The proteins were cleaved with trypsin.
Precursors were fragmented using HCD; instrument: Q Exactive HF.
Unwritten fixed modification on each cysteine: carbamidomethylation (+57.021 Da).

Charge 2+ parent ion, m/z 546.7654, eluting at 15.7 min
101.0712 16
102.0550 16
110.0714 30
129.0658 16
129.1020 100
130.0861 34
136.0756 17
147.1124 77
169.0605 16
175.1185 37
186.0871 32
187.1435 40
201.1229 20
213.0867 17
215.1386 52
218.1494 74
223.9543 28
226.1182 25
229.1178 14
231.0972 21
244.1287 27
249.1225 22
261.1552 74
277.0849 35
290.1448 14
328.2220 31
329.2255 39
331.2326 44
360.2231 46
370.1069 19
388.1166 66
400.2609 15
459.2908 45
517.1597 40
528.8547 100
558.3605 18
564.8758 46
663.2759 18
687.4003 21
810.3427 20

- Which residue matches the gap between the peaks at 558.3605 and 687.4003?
  The observed gap, 129.0398, agrees with the residue mass of glutamate (E), 129.0426.

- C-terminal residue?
  The residue is lysine (K).

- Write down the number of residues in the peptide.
  Length: 9 residues.

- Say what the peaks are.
  147.1124 is y1, 261.1552 is y2, 360.2231 is y3, 459.2908 is y4, 558.3605 is y5, 687.4003 is y6, 129.1020 is y1-H2O, 130.0861 is y1-NH3, 244.1287 is y2-NH3, 388.1166 is b3-H2O, 517.1597 is b4-H2O, 102.0550 is a1, 231.0972 is a2

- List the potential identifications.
  #1 EEM[Oxidation]EVVVNK 99%

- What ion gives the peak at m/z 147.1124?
  The identity of the m/z 147.1124 peak is y1: the last residue (K), charge 1+.

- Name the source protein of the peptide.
  Glutaredoxin-C1 (GRXC1, Q8L8T2, Arabidopsis thaliana), residues 13 to 21 (not unique: other genes encoding it, 2).

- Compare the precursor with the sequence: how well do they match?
  Theoretical m/z 546.7657; mass error -0.6 ppm.

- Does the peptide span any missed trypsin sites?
  Zero.